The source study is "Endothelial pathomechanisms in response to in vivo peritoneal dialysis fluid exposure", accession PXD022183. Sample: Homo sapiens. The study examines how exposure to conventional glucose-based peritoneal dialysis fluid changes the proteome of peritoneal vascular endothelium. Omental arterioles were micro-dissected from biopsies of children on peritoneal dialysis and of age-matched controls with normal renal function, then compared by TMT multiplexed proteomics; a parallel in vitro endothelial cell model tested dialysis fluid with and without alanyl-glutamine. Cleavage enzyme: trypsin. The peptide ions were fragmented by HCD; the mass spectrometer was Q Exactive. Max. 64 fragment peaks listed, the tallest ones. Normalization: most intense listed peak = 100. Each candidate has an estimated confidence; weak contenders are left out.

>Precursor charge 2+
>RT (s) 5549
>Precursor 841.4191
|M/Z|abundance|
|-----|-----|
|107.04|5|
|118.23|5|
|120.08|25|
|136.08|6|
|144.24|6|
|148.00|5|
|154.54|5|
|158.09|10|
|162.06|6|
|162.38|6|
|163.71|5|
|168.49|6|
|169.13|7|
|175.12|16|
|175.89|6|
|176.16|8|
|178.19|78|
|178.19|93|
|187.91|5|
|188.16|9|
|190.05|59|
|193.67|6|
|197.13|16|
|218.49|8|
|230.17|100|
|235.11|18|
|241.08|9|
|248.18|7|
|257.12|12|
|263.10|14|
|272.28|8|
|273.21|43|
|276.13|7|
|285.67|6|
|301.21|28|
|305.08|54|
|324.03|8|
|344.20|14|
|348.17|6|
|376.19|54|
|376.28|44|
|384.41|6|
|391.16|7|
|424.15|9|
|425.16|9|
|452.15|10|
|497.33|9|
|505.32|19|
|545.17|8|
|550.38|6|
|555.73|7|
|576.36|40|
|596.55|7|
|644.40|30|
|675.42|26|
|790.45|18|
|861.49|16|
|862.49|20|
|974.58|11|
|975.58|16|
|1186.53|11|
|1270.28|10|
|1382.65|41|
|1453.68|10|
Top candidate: [+42.0106]-M[+15.9949]DFQQLADVAEK[+229.1629] [secure]
Mods: acetylation on the N-terminus, oxidation on M1 and a TMT 6/10/11-plex tag on K12
Monoisotopic mass: 1680.8232 Da
Error: +0.3 ppm
Share of listed intensity explained: 38%
Protein match: Maturin (MTURN, Q8N3F0)
Protein's organism: Homo sapiens
Measured neutral mass: 1680.824 Da
Order not shown by the fragments: none
Peaks accounted for:
* 376.28 = y1
* 505.32 = y2
* 576.36 = y3
* 675.42 = y4
* 790.45 = y5
* 861.49 = y6
* 974.58 = y7
* 190.05 = b1
* 305.08 = b2
* 452.15 = b3
* 241.08 = b2-CH4SO
* 162.06 = a1
* 424.15 = a3
* 391.16 = internal DFQ
* 120.08 = immonium F
* 230.17 = whole tag
Further peaks fit a co-eluting peptide: [+229.1629]-APVFLQFC[+57.0215]DSGGR [z=2] - y1 175.12, y4 376.19, b3 497.33, b4 644.40, y10 1186.53, y12 1382.65